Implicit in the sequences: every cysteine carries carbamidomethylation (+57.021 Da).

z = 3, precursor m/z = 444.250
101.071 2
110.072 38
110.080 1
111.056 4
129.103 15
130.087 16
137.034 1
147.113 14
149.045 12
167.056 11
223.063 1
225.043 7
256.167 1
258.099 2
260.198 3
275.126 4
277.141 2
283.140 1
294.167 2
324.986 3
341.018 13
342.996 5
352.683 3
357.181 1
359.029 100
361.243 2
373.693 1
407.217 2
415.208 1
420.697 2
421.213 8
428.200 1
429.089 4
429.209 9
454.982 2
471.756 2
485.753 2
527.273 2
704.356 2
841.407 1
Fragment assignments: no assignments
Top hit: no confident match
Measured neutral mass: 1329.728 Da

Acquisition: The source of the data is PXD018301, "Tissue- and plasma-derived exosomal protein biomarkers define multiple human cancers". The study's record names Homo sapiens and Mus musculus. The sample: material: exosomes from cell culture supernatant; extract: sequential ultracentrifugation, tryptic digest. The peptides come from proteins digested with trypsin. MS/MS fragmentation: HCD.